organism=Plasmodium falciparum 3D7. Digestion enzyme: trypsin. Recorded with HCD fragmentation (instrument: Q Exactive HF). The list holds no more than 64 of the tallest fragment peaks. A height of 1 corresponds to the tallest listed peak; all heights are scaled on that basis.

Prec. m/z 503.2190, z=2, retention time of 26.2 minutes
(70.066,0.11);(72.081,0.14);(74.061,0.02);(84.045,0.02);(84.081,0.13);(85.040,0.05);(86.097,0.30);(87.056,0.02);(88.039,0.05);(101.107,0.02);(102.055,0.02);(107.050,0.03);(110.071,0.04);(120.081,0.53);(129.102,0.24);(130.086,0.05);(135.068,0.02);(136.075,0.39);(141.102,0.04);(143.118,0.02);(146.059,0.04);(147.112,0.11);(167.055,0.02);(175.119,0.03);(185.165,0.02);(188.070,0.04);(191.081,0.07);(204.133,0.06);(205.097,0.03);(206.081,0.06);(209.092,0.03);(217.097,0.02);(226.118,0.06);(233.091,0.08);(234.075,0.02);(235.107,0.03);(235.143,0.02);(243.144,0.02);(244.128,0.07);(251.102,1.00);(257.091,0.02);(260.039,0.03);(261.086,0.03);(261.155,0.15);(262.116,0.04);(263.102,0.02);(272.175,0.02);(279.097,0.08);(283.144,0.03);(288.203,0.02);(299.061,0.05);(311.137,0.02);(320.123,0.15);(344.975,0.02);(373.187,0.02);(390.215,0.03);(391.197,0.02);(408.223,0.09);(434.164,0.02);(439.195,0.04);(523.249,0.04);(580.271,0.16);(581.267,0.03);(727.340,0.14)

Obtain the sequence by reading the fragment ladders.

A precursor at m/z 503.2190 with charge 2+ means a neutral mass of 1004.423 Da.

From a start of water plus a proton (19.018), the y ions read from the C-terminal end:
y1 147.112: +128.094 = K
y2 261.155: +114.043 = N
y3 408.223: +147.068 = F
y4 523.249: +115.026 = D
y5 580.271: +57.022 = G
y6 727.340: +147.069 = F
Interval from the last y ion to the full peptide (MH+): 278.09 = a gap that could be D + Y, or F + M, or M + M(+15.99)

So far the sequence reads <gap 278.09>FGDFNK, with masses in place of the unread parts.

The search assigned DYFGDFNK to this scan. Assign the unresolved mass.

The gap of 278.09 is DY, calculated 278.090.
Whole peptide: calculated 1004.424 Da, measured 1004.423.

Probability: 99%
Fragment ions: 84.081 imm(K-NH3), 87.056 imm(N), 88.039 a1, 101.107 imm(K), 120.081 imm(F), 129.102 y1-H2O, 130.086 y1-NH3, 136.075 imm(Y), 147.112 y1, 205.097 internal-FG, 235.107 internal-DF-CO, 243.144 y2-H2O, 244.128 y2-NH3, 251.102 a2, 261.086 b2-H2O, 261.155 y2, 262.116 internal-FN, 263.102 internal-DF, 279.097 b2, 283.144 internal-YF-CO, 311.137 internal-YF, 320.123 internal-FGD, 390.215 y3-H2O, 391.197 y3-NH3, 408.223 y3, 434.164 internal-GDFN, 523.249 y4, 580.271 y5, 727.340 y6